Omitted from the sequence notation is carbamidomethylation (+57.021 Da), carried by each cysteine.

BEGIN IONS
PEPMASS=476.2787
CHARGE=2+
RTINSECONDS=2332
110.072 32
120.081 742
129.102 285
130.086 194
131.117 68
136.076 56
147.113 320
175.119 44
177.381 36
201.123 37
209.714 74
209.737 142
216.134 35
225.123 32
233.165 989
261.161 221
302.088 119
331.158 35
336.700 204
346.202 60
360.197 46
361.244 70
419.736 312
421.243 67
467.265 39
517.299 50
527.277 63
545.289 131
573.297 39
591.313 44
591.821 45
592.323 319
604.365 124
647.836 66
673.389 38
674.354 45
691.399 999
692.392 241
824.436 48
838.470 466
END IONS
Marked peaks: 147.113 y1, 361.244 y3, 604.365 y5, 691.399 y6, 346.202 y6^2, 838.470 y7, 419.736 y7^2, 261.161 b2, 591.313 b5, 129.102 y1-H2O, 130.086 y1-NH3, 673.389 y6-H2O, 573.297 b5-H2O, 674.354 b6-H2O, 233.165 a2, 216.134 SK internal, 120.081 immonium F
Possible identities: {"LFSKDTIK": "almost certain, 99%"}
PTMs: none; Protein match: Malonyl CoA-acyl carrier protein transacylase (BSQ49_03605, A0A3S6QNA8); Location: 236-243; Species: Liquorilactobacillus hordei; Observed mass: 950.543 Da

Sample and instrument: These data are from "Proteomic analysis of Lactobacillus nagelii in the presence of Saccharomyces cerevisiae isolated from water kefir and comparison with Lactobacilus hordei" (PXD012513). Recorded for this sample: organism: Liquorilactobacillus hordei; strain: TMW 1.1822; material: whole culture cells; treatment: none (single culture); time: 10 hour; medium: water kefir medium. Protein cleavage by trypsin. The instrument in this experiment was Q Exactive HF; ions were fragmented by HCD.